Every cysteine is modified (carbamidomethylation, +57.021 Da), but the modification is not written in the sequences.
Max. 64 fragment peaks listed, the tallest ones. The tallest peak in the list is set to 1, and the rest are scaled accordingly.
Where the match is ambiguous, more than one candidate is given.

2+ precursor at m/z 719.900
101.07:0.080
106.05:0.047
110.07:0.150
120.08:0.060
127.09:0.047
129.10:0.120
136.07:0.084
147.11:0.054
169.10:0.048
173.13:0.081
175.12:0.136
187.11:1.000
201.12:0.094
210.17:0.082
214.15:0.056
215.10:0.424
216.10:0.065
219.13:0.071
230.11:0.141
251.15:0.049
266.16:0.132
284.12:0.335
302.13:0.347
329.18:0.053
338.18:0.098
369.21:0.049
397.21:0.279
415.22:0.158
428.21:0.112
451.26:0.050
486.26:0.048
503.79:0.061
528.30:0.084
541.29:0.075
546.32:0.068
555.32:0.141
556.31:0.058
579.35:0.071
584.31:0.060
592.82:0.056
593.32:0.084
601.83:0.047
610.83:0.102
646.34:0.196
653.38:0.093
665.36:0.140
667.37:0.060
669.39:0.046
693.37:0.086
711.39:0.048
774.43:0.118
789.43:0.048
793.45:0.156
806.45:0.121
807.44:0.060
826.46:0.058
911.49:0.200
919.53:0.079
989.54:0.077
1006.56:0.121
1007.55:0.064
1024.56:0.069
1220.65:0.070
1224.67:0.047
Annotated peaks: 106.05 (y1 +S) | 219.13 (y2 +I) | 646.34 (y6) | 774.43 (y7 +K) | 911.49 (y8 +H) | 1024.56 (y9 +L) | 215.10 (b2 +DV) | 302.13 (b3 +S) | 415.22 (b4 +L) | 528.30 (b5 +L) | 665.36 (b6 +H) | 793.45 (b7 +K) | 1220.65 (b11) | 610.83 (b11++) | 667.37 (b12++ +I) | 201.12 (y2-H2O) | 329.18 (y3-H2O) | 1006.56 (y9-H2O) | 1007.55 (y9-NH3) | 503.79 (y9-H2O++) | 653.38 (y12-H2O++) | 284.12 (b3-H2O) | 397.21 (b4-H2O) | 601.83 (b11-H2O++) | 187.11 (a2) | 711.39 (precursor-NH3++) | 230.11 (TQ internal) | 251.15 (LH internal) | 266.16 (HK internal) | 428.21 (PTTQ internal) | 451.26 (SLLH internal) | 541.29 (PTTQI internal) | 101.07 (Q immonium) | 110.07 (H immonium)
Sequence: DVSLLHKPTTQIS
How sure: very strong, 99%
Elemental formula: C63H107N17O21
Share of listed intensity explained: 70%
Backbone bonds with an ion: 8 of 12
Protein match: Beta-galactosidase (lacZ, P00722)
Neutral mass: 1437.785 Da
Order taken from the database: D1-V2, P8-Q11

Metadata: The sample was sourced from Mus musculus. Sample details: material: primary hepatocyte lysate; treatment: biotin control bait; extract: streptavidin pull-down, eluted with 13(S)-HODE. The digest was prepared with trypsin. Mass spectrometer used: Q Exactive HF-X.